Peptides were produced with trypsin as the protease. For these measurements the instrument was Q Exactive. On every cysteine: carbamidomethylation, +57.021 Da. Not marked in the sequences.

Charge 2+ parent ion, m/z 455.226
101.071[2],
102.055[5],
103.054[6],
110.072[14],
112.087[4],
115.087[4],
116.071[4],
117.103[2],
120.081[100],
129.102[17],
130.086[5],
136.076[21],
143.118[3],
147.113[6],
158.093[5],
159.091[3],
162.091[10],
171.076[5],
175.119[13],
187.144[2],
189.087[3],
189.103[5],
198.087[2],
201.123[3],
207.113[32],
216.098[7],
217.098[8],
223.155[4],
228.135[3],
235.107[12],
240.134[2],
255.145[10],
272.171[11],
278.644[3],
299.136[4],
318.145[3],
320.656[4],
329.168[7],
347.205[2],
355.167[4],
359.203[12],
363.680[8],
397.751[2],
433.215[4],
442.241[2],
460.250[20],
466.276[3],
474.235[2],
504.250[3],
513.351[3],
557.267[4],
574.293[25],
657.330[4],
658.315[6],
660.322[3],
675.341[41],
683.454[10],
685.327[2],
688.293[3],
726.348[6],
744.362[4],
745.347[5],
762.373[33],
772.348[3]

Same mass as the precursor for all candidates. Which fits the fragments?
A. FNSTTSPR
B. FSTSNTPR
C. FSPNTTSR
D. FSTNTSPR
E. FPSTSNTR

Best fit: D
Looking at matched b and y ions, we get 5 for A, 6 for B, 4 for C, 8 for D and 3 for E.

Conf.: 99%
Fragment matches: immonium R-NH3 (112.087); immonium F (120.081); y1-NH3 (158.093); internal ST-H2O (171.076); y1 (175.119); internal ST (189.087); internal TN-H2O (198.087); a2 (207.113); internal TN (216.098); b2-H2O (217.098); b2 (235.107); y2-NH3 (255.145); y2 (272.171); y5-H2O++ (278.644); b3-H2O (318.145); y6-H2O++ (329.168); y3 (359.203); y4-H2O (442.241); y4 (460.250); y5-NH3 (557.267); y5 (574.293); y6-H2O (657.330); y6-NH3 (658.315); y6 (675.341); y7-H2O (744.362); y7-NH3 (745.347); y7 (762.373)